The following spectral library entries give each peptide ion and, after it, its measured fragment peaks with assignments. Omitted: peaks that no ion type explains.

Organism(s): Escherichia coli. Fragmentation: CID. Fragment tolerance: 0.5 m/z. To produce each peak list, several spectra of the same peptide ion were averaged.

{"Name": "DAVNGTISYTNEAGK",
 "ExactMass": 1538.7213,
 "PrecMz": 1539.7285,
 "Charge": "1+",
 "x": [518.2, 619.4, 653.2, 782.2, 783.1, 852.3, 869.3, 870.4, 903.4, 982.5, 1140.4, 1141.5, 1237.4, 1247.4, 1254.5, 1255.5, 1265.4, 1318.5, 1336.6, 1406.6, 1407.6, 1408.5, 1424.6, 1425.6, 1521.6, 1522.7],
 "rel": [7, 24, 7, 16, 7, 9, 50, 16, 6, 13, 38, 16, 9, 7, 28, 16, 10, 9, 10, 9, 19, 8, 92, 47, 63, 100],
 "assignment": ["y5+", "y6+", "b7-H2O+", "y7+", "y7+ isotope", "y8-NH3+", "y8+", "y8+ isotope", "b9-H2O+", "y9+", "y11+", "y11+ isotope", "a12+ or y12-NH3+", "b12-H2O+", "y12+", "y12+ isotope", "b12+", "b13-H2O+", "b13+", "y14-H2O+", "y14-NH3+", "y14-NH3+ isotope", "y14+", "y14+ isotope", "precursor-H2O+", "precursor-NH3+"]}
Certainty: high, 99%